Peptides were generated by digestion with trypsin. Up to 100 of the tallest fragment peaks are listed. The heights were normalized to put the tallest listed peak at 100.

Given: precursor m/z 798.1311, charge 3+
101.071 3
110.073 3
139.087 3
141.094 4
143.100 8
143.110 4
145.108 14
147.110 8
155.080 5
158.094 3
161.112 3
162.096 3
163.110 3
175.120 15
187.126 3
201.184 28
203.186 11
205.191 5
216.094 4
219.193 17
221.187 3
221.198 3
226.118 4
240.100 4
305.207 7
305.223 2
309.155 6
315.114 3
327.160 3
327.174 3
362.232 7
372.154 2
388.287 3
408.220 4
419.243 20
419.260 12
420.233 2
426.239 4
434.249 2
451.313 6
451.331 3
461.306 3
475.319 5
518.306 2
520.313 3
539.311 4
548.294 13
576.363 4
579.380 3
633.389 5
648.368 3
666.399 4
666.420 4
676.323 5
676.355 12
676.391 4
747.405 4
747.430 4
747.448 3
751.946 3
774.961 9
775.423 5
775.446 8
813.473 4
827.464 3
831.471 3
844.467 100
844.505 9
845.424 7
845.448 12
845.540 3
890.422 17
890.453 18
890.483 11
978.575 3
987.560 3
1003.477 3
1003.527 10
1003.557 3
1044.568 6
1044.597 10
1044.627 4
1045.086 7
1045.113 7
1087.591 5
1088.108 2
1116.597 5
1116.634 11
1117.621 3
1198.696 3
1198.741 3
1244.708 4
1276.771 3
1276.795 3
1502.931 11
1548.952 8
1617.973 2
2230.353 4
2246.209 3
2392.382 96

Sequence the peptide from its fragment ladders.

The precursor's neutral mass is 2391.371 Da, given m/z 798.1311 and charge 3+.

The y ladder begins at 19.018 (water plus a proton) and is read from the C-terminus:
y1 175.120: +156.102 = R
y3 419.243: +244.123 = a gap consistent with F + P, or L/I + M
y4 518.306: +99.063 = V
y 747.430: +229.124 = a gap consistent with Q + T
y 844.467: +97.037 = P
y 1276.771: +432.304 = K(+304.21)
y 1502.931: +226.160 = maybe L/I + L/I
y 1617.973: +115.042 = D
Step from the final y ion to the whole peptide (MH+): 774.41 = an open gap

The b ladder begins at 1.007 (a proton) and is read from the N-terminus:
b1 419.260: +418.253 = N with the terminal +304.21
b2 548.294: +129.034 = E
b3 676.355: +128.061 = Q
b4 775.423: +99.068 = V
b5 890.453: +115.030 = D
b6 1003.527: +113.074 = L/I

Given the precursor mass, the b ion at 1003.527 and the y ion at 1276.771 break bonds that are 113.09 apart: L/I

What the steps support is (itraq8)-NEQVDLLK(itraq8)P[229.124 Da]V[244.123 Da]R; they leave the rest open. Leu and Ile weigh the same, so both are written L.

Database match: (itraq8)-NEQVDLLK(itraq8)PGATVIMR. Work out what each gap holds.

Gap 229.124 -> GAT (229.106)
Gap 244.123 -> IM (244.125)
Its calculated mass is 2391.377 Da, and the precursor gives 2391.371.

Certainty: 0.99
Ion assignments:
- 175.120: y1
- 419.243: y3
- 518.306: y4
- 747.430: y7
- 844.467: y8
- 1276.771: y9
- 1502.931: y11
- 1617.973: y12
- 419.260: b1
- 548.294: b2
- 676.355: b3
- 775.423: b4
- 890.453: b5
- 1003.527: b6
- 1116.634: b7
- 774.961: b8(2+)
- 987.560: b13(2+)
- 158.094: y1-NH3
- 978.575: b13-H2O(2+)
- 520.313: a2
- 648.368: a3
- 2392.382: p
- 226.118: internal PGA
- 101.071: imm Q